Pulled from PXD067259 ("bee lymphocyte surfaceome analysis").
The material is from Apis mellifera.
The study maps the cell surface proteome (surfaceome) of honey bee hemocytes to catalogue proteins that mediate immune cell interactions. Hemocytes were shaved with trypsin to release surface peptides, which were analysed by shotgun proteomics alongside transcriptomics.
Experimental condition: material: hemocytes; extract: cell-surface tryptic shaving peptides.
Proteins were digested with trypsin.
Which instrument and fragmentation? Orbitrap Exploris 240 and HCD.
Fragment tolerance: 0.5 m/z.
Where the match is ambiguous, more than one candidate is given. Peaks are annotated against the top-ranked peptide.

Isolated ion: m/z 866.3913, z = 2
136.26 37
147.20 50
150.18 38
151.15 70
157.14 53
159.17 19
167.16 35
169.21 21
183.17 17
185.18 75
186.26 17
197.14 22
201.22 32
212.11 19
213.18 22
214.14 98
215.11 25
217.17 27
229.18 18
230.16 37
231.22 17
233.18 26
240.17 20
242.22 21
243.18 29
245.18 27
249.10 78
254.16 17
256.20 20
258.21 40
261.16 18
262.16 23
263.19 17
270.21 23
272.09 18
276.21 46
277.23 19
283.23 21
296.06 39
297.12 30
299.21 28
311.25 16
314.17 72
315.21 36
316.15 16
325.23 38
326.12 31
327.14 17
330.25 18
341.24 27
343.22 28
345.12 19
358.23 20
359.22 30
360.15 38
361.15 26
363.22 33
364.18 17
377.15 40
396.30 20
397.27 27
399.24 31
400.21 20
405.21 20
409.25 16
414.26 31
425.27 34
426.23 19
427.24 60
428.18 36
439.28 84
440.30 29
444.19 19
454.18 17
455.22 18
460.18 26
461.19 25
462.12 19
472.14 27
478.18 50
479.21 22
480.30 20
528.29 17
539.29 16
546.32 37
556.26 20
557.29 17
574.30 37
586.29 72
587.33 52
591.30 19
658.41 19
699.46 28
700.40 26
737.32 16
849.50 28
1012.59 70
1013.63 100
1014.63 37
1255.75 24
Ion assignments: y3 (439.28), b2 (249.10), y4 (586.29), y8 (1012.59), b4 (478.18), y1 (147.20), y2 (276.21), b5-NH3 (574.30), imm Y (136.26), b3 (363.22), y3 isotope (440.30), y5 (699.46), b4-H2O (460.18), b4 isotope (479.21), b3-H2O (345.12), b5 (591.30)
Best hit: TM[+15.9949]NDLEPSEIFYEK
Reliability: 0.99
Other contenders: n/a
Modifications: oxidation on M2
Explained intensity: 22%
Cleavages seen: 10 of 13
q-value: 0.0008
Organism: Apis mellifera